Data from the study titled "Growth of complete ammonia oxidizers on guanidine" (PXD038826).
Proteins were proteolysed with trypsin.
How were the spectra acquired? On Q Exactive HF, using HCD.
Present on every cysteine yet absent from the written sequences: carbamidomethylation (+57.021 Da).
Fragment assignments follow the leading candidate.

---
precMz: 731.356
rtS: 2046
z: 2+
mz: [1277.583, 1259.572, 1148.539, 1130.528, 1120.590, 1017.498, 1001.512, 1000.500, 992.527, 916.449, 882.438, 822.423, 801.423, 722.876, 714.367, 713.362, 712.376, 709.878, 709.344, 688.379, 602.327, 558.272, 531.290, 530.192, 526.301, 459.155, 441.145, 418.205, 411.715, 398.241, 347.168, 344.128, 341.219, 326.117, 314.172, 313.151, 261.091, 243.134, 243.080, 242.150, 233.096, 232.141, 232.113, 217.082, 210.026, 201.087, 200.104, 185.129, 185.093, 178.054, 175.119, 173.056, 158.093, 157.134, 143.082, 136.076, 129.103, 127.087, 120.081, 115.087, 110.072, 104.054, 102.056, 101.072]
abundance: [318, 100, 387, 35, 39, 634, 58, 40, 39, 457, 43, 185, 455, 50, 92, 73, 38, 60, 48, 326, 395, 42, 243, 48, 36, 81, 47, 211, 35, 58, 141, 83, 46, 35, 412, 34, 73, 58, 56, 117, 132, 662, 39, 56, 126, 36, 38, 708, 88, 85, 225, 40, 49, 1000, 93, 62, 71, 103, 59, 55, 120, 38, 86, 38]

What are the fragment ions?
157.134 a2, 185.129 b2, 232.141 y2, 1017.498 y10, 916.449 y9, 801.423 y8, 314.172 b3, 602.327 y6, 1148.539 y11, 1277.583 y12, 531.290 y5, 175.119 y1, 418.205 y4, 347.168 y3, 233.096 internal-MT, 1259.572 y12-H2O, 102.056 E immonium, 713.362 y7-NH3, 261.091 internal-EM, 243.134 internal-IE, 217.082 internal-TD, 243.080 internal-EM-H2O, 158.093 y1-NH3, 173.056 internal-DG, 200.104 internal-AQ, 712.376 y7-H2O, 101.072 Q immonium, 104.054 M immonium, 1130.528 y11-H2O

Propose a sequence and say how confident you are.
AIEMTDAQALADGR
Certainty: 0.99

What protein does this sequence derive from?
Putative Peptidase S49, signal peptide peptidase SppA (NITINOP_1293, A0A0S4KP95), residues 211 to 224.

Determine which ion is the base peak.
Ion: a2. m/z: 157.134. Corresponds to the first 2 residues (AI), charge 1+, minus CO.

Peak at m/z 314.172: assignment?
The signal at m/z 314.172 corresponds to b3, namely the first 3 residues (AIE), charge 1+.

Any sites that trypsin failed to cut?
There are none.